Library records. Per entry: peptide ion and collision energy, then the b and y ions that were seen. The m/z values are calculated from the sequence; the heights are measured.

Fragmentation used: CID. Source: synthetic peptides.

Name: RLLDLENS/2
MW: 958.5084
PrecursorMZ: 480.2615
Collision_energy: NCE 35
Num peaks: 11
220.093 30 y2
349.135 15 y3
370.719 25 b6²⁺
383.277 20 b3
427.740 100 b7²⁺
462.219 20 y4
498.303 20 b4
577.246 5 y5
611.388 45 b5
740.430 95 b6
854.473 30 b7

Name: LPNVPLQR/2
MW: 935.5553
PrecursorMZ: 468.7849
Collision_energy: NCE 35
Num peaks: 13
175.119 2 y1
211.144 4 b2
257.161 2 y4²⁺
303.178 3 y2
325.187 4 b3
412.243 100 y7²⁺
416.262 1 y3
424.255 24 b4
513.314 76 y4
612.383 9 y5
726.426 24 y6
762.451 2 b7
823.478 4 y7

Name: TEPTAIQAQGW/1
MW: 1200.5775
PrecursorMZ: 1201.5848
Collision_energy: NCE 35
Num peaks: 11
390.177 1 y3
500.235 2 b5
589.273 18 y5
613.319 8 b6
702.357 7 y6
741.378 13 b7
773.394 4 y7
812.415 24 b8
940.473 43 b9
971.495 100 y9
997.495 29 b10